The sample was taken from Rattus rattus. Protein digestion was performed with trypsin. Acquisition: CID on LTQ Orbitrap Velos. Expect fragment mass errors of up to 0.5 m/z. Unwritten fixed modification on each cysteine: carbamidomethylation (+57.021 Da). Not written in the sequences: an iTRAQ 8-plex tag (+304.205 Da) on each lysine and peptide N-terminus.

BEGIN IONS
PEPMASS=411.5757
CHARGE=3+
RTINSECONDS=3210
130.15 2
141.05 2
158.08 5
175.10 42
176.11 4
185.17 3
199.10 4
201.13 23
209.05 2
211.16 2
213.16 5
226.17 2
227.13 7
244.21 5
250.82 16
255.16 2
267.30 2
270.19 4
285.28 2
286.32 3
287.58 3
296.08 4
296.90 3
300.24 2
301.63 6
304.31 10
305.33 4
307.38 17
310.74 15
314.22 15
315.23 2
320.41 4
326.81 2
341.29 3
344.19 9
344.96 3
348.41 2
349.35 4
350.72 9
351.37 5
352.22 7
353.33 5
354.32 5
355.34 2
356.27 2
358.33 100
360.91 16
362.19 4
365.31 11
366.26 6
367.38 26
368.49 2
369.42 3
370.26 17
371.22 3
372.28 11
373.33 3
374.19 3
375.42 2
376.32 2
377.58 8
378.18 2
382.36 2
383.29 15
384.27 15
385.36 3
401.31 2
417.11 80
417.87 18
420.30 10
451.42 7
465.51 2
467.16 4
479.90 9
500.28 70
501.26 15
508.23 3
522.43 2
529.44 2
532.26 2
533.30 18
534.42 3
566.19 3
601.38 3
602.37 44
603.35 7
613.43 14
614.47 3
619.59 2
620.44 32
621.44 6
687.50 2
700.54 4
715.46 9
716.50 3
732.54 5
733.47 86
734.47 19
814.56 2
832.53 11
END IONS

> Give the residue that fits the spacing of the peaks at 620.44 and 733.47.
Here the gap is 113.03, a match for leucine or isoleucine (L/I) with its residue mass of 113.08.

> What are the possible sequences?
DLSLVPER
Match confidence: 99%

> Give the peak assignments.
b4-H2O++ at 358.33 | b4 at 733.47 | b5++ at 417.11 | y4 at 500.28 | b3-H2O at 602.37 | y1 at 175.10 | b3 at 620.44 | b4++ at 367.38 | y3++ at 201.13 | b4 isotope at 734.47 | b2 at 533.30 | y5++ at 307.38 | y4++ at 250.82 | y3-NH3 at 384.27 | y3-H2O at 383.29 | y4 isotope at 501.26 | y5 at 613.43 | b5 at 832.53 | b1 at 420.30 | y2 at 304.31 | y6++ at 350.72 | b4-H2O at 715.46 | b3-H2O isotope at 603.35 | b3 isotope at 621.44 | y1-NH3 at 158.08 | b4-H2O isotope at 716.50 | y3-NH3 isotope at 385.36 | b2 isotope at 534.42 | y5 isotope at 614.47 | y3 at 401.31